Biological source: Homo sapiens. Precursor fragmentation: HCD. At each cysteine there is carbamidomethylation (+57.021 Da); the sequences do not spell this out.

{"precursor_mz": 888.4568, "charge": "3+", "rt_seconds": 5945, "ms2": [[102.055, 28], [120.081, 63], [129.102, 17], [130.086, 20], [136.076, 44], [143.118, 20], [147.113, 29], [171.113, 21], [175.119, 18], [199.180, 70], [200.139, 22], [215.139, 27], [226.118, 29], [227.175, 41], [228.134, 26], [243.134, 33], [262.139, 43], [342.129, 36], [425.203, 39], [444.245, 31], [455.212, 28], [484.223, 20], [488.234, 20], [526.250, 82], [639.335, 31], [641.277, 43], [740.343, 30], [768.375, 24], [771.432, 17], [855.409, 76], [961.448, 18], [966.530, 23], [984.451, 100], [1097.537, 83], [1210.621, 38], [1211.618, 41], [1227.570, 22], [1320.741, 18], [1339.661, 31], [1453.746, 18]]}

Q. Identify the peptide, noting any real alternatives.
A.
1. LLPDEIADVSTGLELLESEITYDK (99%)

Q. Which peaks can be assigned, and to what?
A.
102.055  Imm-E
129.102  y1-H2O
130.086  y1-NH3
136.076  Imm-Y
143.118  int GL-CO
147.113  y1
171.113  int GL
199.180  a2
215.139  int IT
227.175  b2
243.134  int EI
262.139  y2
342.129  int PDE
425.203  y3
455.212  int LPDE
526.250  y4
639.335  y5
641.277  int PDEIAD
768.375  y6
855.409  y7
984.451  y8
1097.537  y9
1210.621  y10
1211.618  b12
1339.661  y11
1453.746  b14

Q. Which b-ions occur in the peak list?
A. b2, b12 and b14.

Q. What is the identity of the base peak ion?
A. You are looking at y8 at m/z 984.451, which corresponds to the last 8 residues (ESEITYDK), charge 1+.

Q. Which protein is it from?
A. Plasminogen activator inhibitor 2 (SERPINB2, P05120), residues 267 to 290.

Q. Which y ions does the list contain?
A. y1, y2, y3, y4, y5, y6, y7, y8, y9, y10 and y11.